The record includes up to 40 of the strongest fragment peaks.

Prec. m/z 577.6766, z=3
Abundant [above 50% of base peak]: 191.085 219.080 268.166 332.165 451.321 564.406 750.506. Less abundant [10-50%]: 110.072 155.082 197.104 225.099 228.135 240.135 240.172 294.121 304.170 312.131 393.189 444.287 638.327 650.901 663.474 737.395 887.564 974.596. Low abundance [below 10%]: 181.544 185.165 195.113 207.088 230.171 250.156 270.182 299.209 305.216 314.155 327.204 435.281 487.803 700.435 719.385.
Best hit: M(ox)ALVGLGVSHSVLK(tmtpro) (prob. 99%)
Explained intensity: 87%
Bonds covered: 9 of 13
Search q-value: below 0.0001
Protein: Cytochrome b-c1 complex subunit 2, mitochondrial (Uqcrc2, Q9DB77)
Taxon: Mus musculus
Precursor neutral mass: 1730.008 Da
Peaks accounted for:
  110.072 immonium H
  155.082 b_2-CH4SO
  191.085 a_2
  197.104 internal SH-CO
  207.088 internal SH-H2O
  219.080 b_2
  225.099 internal SH
  228.135 internal GLG
  268.166 b_3-CH4SO
  270.182 internal LVG
  294.121 internal SHS-H2O
  304.170 a_3
  305.216 intact tag
  312.131 internal SHS
  314.155 b_3-H2O
  327.204 internal VGLG
  332.165 b_3
  435.281 y_5-H2O++
  444.287 y_5++
  451.321 y_1
  487.803 y_6++
  564.406 y_2
  650.901 y_10++
  663.474 y_3
  700.435 y_11++
  750.506 y_4
  887.564 y_5
  974.596 y_6

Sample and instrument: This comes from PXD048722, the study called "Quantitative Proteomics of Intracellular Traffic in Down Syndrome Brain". Organism(s): Mus musculus. Cortex synaptic (Triton-insoluble) fraction; urea/thiourea extraction, barocycler trypsin digestion, TMTpro 16plex labelling, high-pH reversed-phase fractionation with concatenation; nanoLC C18 on Orbitrap Eclipse with FAIMS (CV -45/-60/-75), HCD MS2. Conditions of this sample: strain: Ts65Dn x B6C3F1 offspring; material: cerebral cortex synaptic fraction; extract: Triton-insoluble synaptic fraction. The digestion used trypsin.